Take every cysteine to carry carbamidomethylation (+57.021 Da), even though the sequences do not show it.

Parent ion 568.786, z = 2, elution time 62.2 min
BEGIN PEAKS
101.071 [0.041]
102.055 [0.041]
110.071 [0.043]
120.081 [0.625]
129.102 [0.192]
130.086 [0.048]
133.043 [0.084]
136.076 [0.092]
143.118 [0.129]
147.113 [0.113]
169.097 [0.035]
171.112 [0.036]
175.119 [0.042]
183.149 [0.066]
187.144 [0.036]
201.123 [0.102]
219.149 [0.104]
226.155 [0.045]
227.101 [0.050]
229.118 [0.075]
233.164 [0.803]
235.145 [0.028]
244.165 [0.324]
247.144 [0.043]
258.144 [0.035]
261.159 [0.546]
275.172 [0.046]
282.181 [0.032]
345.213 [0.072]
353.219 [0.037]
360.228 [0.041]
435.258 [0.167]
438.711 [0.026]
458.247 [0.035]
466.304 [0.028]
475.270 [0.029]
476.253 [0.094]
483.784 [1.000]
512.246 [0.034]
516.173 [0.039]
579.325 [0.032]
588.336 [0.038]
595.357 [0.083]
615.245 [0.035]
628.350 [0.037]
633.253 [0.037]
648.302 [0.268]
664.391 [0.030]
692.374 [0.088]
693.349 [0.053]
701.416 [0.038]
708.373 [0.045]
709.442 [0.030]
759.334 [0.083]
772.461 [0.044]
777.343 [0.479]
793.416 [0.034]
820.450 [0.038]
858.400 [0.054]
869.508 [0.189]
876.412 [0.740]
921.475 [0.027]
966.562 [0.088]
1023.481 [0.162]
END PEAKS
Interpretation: LFVEGDMTPK - 0.99
Modifications: none
Molecular formula: C51H81N11O16S
Theoretical neutral mass: 1135.5583 Da
Share of listed intensity explained: 63%
Backbone bonds with an ion: 8 of 9
Order not fixed by the main ion series: G5-D6
Peak labels: {"233.16": "a2", "876.41": "y8", "120.08": "imm. F", "261.16": "b2", "777.34": "y7", "244.17": "y2", "648.30": "y6", "129.10": "y1-H2O", "1023.48": "y9", "147.11": "y1", "219.15": "internal FV-CO", "201.12": "internal VE-CO", "476.25": "y4", "759.33": "y7-H2O", "229.12": "internal VE", "345.21": "y3", "858.40": "y8-H2O", "130.09": "y1-NH3", "226.16": "y2-H2O", "247.14": "internal FV", "360.23": "b3", "102.06": "imm. E", "458.25": "y4-H2O", "512.25": "y9²⁺", "438.71": "y8²⁺"}
Looks chimeric with: GIPPAIAIEQK (2+), giving b2 171.11, y2 275.17, y5 588.34, y6 701.42, y7 772.46, y8 869.51, y9 966.56

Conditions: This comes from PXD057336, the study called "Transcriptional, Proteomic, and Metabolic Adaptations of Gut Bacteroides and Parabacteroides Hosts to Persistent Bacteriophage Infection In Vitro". The sample was digested using trypsin. Note that the data were acquired on Orbitrap Exploris 480 with HCD fragmentation.